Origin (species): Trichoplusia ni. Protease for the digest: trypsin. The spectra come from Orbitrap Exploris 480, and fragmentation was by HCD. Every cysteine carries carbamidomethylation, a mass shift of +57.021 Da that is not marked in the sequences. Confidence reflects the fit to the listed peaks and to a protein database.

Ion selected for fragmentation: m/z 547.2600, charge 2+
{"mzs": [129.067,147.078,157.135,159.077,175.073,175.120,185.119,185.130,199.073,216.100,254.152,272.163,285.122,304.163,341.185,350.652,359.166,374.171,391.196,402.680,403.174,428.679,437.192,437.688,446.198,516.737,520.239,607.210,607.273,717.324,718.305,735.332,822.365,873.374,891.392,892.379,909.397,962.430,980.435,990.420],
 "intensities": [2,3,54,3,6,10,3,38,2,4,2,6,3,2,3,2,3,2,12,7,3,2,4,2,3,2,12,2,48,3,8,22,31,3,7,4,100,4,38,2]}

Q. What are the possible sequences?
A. LASSQSESER, probability 99%

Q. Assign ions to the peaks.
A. 909.397 = y8, 157.135 = a2, 607.273 = y5, 185.130 = b2, 980.435 = y9, 822.365 = y7, 735.332 = y6, 520.239 = y4, 391.196 = y3, 175.120 = y1, 718.305 = y6-NH3, 891.392 = y8-H2O, 402.680 = y7-H2O²⁺, 272.163 = b3, 175.073 = int. SS, 892.379 = y8-NH3, 216.100 = int. SQ, 962.430 = y9-H2O, 359.166 = y6-H2O²⁺, 159.077 = int. AS, 403.174 = y7-NH3²⁺, 446.198 = y8-H2O²⁺, 147.078 = int. SS-CO, 341.185 = b4-H2O, 717.324 = y6-H2O, 374.171 = y3-NH3, 254.152 = b3-H2O, 304.163 = y2

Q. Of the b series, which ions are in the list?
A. b2 and b3.

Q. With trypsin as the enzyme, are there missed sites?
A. Missed cleavages: none.

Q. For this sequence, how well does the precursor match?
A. That is an error of +0.7 ppm, since the calculated m/z is 547.2596.

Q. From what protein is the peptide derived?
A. U5 small nuclear ribonucleoprotein 200 kDa helicase (LOC113505650, A0A7E5WTU0), residues 344 to 353.